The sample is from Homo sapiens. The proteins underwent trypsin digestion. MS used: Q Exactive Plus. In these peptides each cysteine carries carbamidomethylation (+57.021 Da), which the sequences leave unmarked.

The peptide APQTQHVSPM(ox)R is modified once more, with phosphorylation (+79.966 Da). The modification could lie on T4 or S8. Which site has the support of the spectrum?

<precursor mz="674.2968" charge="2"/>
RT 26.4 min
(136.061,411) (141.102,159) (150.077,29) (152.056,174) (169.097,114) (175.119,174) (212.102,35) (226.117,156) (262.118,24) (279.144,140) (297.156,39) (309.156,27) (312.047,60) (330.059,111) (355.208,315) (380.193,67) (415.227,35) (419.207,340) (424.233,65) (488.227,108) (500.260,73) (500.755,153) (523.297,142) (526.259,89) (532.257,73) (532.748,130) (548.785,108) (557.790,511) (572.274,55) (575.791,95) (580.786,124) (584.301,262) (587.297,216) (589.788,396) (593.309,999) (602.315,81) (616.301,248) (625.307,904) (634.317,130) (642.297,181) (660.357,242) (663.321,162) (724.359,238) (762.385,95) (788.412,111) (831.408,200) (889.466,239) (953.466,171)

Judged by b5 at 526.259, b6 at 663.321 and b7 at 762.385, the fit is to S8 and not to T4. It sits on S8: APQTQHVS(ph)PM(ox)R.

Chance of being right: 99%
Matched peaks: y1 = 175.119; y3 = 419.207; b2 = 169.097; b3 = 297.156; b5 = 526.259; b6 = 663.321; b7 = 762.385; y3-64 = 355.208; y4-98 = 488.227; y5-98 = 587.297; y6-98 = 724.359; y8-98 = 953.466; y10-98^2 = 589.788; b3-18 = 279.144; b4-18 = 380.193; b8-98 = 831.408; a2 = 141.102; parent-98^2 = 625.307; parent-64^2 = 642.297; PQ internal = 226.117